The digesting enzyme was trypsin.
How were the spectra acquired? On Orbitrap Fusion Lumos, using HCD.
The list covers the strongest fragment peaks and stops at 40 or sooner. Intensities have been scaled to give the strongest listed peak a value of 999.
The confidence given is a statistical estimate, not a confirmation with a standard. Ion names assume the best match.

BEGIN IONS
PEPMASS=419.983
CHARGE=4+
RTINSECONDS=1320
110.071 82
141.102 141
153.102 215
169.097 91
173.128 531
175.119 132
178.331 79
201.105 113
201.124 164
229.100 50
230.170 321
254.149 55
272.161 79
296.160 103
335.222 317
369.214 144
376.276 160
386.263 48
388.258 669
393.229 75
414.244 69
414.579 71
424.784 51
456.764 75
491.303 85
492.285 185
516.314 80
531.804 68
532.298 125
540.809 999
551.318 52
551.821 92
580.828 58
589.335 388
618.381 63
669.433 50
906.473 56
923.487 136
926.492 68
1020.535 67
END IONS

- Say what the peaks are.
  110.071 is immonium H, 141.102 is internal-AP-CO, 169.097 is internal-AP, 173.128 is a2, 175.119 is y1, 201.105 is internal-PM-CO, 201.124 is b2, 229.100 is internal-PM, 230.170 is whole tag, 254.149 is b3-H2O, 272.161 is b3, 335.222 is y3++, 369.214 is b4, 393.229 is y8+++, 456.764 is y5++, 492.285 is y6++, 531.804 is y7-H2O++, 532.298 is y7-NH3++, 540.809 is y7++, 580.828 is y8-NH3++, 589.335 is y8++, 669.433 is y3

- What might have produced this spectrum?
  TVAPMPPAQDHK[TMT6plex]R (prob. 99%)